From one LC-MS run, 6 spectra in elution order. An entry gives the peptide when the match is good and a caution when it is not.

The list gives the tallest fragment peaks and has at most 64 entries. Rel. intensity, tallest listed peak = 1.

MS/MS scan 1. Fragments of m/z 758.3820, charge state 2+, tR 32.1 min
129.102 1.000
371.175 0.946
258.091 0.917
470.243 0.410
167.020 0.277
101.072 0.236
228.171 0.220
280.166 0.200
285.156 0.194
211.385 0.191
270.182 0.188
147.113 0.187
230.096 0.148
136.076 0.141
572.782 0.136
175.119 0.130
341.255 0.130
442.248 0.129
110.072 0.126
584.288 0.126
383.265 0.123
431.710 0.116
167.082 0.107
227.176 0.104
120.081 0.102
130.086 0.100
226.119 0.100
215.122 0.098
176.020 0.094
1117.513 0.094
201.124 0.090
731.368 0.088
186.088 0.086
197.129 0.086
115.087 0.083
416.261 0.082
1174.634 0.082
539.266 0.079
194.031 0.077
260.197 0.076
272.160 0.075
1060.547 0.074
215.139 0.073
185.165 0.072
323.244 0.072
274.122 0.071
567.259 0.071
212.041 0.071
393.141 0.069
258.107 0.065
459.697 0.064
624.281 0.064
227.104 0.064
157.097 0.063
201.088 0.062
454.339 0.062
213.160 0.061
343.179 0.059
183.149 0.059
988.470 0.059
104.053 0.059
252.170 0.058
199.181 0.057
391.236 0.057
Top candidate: VGQLEQEAEDIQR as its M+1 isotope
Assignment confidence: 0.70
Fragment matches:
101.072 → imm Q
129.102 → a2
157.097 → b2
175.119 → y1
285.156 → b3
416.261 → y3
731.368 → y6
988.470 → y8
1117.513 → y9

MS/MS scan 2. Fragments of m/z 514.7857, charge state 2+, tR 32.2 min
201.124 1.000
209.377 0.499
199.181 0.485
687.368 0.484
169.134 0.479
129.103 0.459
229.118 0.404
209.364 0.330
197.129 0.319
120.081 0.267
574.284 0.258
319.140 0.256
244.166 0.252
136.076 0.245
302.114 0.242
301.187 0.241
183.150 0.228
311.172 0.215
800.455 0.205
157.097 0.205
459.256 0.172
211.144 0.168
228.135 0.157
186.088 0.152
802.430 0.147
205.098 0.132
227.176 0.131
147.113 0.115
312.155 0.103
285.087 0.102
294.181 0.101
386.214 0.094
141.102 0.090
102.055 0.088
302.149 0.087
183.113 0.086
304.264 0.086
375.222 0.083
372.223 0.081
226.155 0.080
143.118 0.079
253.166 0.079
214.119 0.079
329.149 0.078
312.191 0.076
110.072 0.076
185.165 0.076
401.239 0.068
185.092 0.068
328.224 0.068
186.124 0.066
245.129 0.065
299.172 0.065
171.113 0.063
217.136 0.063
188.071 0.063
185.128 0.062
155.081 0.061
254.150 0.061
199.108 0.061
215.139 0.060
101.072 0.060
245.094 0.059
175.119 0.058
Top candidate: DLIIDSAGPK
Assignment confidence: 0.99
PTMs: none
Calculated mass: 1027.5550 Da
Error: +1.8 ppm
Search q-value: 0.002
Order not shown by the fragments: D1-L2
Fragment matches:
129.103 → y1-H2O
147.113 → y1
201.124 → a2
226.155 → y2-H2O
229.118 → b2
244.166 → y2
301.187 → y3
372.223 → y4
459.256 → y5
574.284 → y6
687.368 → y7
800.455 → y8

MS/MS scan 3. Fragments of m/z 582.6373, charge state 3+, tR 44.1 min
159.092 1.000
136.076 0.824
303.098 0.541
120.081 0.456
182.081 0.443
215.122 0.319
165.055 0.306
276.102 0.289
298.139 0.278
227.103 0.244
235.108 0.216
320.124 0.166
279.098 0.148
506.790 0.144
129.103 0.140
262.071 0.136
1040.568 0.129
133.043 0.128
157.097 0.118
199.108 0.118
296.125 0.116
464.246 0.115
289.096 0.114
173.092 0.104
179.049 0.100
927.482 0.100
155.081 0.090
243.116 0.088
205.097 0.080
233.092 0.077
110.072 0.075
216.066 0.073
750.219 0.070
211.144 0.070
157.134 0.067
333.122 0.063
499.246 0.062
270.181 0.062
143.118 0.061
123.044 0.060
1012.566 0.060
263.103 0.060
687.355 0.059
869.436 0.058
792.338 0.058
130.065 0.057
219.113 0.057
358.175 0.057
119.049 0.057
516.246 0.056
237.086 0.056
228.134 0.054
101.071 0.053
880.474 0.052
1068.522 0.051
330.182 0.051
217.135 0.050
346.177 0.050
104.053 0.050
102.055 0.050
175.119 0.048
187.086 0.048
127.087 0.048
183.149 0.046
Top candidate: VGLC[Carbamidomethyl]QVNRLPEALNY
Assignment confidence: 0.90
PTMs: carbamidomethylation on C4
Calculated mass: 1744.8930 Da
Error: -1.7 ppm
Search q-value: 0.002
Order not shown by the fragments: V1-G2, C4-R8, P10-L13
Fragment matches:
101.071 → imm Q
102.055 → imm E
129.103 → a2
133.043 → imm C(cam)
136.076 → imm Y
157.097 → b2
182.081 → y1
270.181 → b3
279.098 → y2-NH3
296.125 → y2
298.139 → PEA internal
464.246 → b8^2+
927.482 → b8
1012.566 → a9
1040.568 → b9

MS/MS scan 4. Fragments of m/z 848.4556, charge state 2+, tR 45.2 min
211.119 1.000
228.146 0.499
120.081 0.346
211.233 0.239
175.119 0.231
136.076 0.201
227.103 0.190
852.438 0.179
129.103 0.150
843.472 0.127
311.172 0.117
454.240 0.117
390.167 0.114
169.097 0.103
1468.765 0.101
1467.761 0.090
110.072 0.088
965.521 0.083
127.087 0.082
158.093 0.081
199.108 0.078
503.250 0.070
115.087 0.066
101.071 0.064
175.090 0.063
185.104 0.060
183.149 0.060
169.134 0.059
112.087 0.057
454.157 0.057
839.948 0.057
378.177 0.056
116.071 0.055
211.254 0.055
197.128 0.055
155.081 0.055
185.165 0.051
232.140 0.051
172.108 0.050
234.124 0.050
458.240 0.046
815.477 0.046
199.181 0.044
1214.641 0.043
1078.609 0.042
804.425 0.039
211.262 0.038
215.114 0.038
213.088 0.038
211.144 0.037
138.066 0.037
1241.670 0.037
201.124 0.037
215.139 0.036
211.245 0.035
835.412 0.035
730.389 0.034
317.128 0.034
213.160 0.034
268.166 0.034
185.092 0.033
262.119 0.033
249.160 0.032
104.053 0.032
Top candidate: ARPEYLLPVNFYGR as its M+1 isotope
Assignment confidence: 0.99
PTMs: none
Calculated mass: 1693.8940 Da
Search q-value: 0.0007
Order not shown by the fragments: A1-R2, P3-E4, P8-Y12
Fragment matches:
112.087 → imm R-NH3
120.081 → imm F
136.076 → imm Y
158.093 → y1-NH3
169.134 → PV-CO internal
175.119 → y1
183.149 → LP-CO internal
197.128 → PV internal
199.108 → PE-CO internal
211.119 → b2-NH3
211.144 → LP internal
215.114 → y2-NH3
227.103 → PE internal
228.146 → b2
232.140 → y2
234.124 → NF-CO internal
262.119 → NF internal
311.172 → PVN internal
378.177 → y3-NH3
390.167 → PEY internal
454.240 → b4
458.240 → PVNF internal
503.250 → PEYL internal
730.389 → b6
815.477 → a7
835.412 → y7-NH3
843.472 → b7
852.438 → y7
965.521 → y8
1078.609 → y9
1241.670 → y10
1467.761 → y12
1468.765 → y12 13C

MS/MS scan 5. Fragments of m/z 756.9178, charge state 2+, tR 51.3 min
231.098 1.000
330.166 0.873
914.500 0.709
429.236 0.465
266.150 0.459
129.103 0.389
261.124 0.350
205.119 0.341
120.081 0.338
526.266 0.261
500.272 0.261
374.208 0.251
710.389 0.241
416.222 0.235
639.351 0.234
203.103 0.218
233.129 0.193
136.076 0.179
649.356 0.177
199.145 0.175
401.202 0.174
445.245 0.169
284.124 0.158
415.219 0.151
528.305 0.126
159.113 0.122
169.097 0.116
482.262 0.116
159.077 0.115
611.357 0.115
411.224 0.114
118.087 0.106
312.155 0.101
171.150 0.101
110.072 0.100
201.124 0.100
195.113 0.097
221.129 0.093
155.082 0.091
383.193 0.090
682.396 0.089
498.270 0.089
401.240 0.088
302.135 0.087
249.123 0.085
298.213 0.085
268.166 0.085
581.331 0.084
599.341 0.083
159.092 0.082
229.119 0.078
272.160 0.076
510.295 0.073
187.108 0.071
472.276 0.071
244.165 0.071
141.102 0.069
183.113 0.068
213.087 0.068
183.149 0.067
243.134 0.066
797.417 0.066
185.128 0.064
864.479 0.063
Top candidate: TEVVVAPPAPYLASV
Assignment confidence: 0.99
PTMs: none
Calculated mass: 1511.8235 Da
Error: -1.7 ppm
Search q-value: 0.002
Order not shown by the fragments: T1-E2, P7-A9, P10-A13
Fragment matches:
118.087 → y1
136.076 → imm Y
141.102 → AP-CO internal
159.077 → AS internal
169.097 → AP internal
171.150 → VV-CO internal
185.128 → LA internal
187.108 → y2-H2O
195.113 → PP internal
199.145 → VV internal
201.124 → EV-CO internal
203.103 → a2
205.119 → y2
213.087 → b2-H2O
229.119 → EV internal
231.098 → b2
233.129 → PY-CO internal
261.124 → PY internal
266.150 → APP internal
268.166 → VAP internal
272.160 → LAS internal
298.213 → VVV internal
312.155 → b3-H2O
330.166 → b3
374.208 → PYL internal
401.240 → a4
411.224 → b4-H2O
429.236 → b4
445.245 → APYL internal
510.295 → b5-H2O
526.266 → PPAPY internal
528.305 → b5
581.331 → b6-H2O
599.341 → b6
639.351 → PPAPYL internal
649.356 → y6
864.479 → b9
914.500 → y9

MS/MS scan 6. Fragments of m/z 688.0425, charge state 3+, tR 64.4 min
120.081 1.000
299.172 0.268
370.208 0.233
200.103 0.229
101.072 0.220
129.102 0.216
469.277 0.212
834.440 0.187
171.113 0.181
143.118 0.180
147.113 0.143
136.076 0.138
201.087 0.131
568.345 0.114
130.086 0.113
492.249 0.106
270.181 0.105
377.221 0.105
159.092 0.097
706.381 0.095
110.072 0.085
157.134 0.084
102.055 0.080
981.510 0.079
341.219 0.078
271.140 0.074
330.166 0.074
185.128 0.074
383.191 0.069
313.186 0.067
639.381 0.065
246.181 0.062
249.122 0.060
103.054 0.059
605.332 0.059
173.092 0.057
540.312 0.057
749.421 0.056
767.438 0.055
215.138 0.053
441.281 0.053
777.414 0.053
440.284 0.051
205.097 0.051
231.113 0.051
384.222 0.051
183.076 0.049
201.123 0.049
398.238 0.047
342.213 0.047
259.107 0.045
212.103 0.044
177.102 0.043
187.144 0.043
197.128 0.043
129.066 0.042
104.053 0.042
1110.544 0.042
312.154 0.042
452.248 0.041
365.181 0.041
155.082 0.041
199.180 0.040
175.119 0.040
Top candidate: VAQAVVAQLAEFGATLDMVK as its M+1 isotope
Assignment confidence: 0.99
PTMs: none
Calculated mass: 2060.0976 Da
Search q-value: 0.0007
Order not shown by the fragments: V1-A2, L9-A10
Fragment matches:
101.072 → imm Q
102.055 → imm E
104.053 → imm M
120.081 → imm F
129.066 → GA internal
129.102 → y1-H2O
130.086 → y1-NH3
143.118 → a2
147.113 → y1
155.082 → AT-H2O internal
157.134 → LA-CO internal
171.113 → b2
173.092 → AT internal
177.102 → FG-CO internal
183.076 → AE-H2O internal
185.128 → LA internal
187.144 → TL-CO internal
197.128 → TL-H2O internal
200.103 → AQ internal
201.087 → AE internal
205.097 → FG internal
215.138 → TL internal
246.181 → y2
270.181 → AVV internal
271.140 → AQA internal
299.172 → b3
312.154 → TLD-H2O internal
313.186 → AQL internal
330.166 → TLD internal
341.219 → AVVA internal
342.213 → a4
370.208 → b4
377.221 → y3
384.222 → AQLA internal
398.238 → QAVV internal
441.281 → a5
452.248 → b5-NH3
469.277 → b5
492.249 → y4
568.345 → b6
605.332 → y5
639.381 → b7
706.381 → y6
767.438 → b8
777.414 → y7
834.440 → y8
981.510 → y9
1110.544 → y10

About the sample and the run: The specimen is from Macrostomum lignano. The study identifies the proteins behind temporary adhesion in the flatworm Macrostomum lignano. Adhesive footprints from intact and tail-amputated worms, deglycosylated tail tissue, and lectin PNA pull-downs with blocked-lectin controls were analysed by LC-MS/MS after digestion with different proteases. Footprint, tail tissue or PNA pull-down proteins reduced (DTT), alkylated (iodoacetamide), digested with trypsin, chymotrypsin, V8, LysC or LysN, ZipTip C18 cleanup; nano-HPLC C18 column coupled to Q Exactive. Sample details: strain: DV1. Peptides were produced with trypsin as the protease. Fragmentation: HCD; instrument: Q Exactive.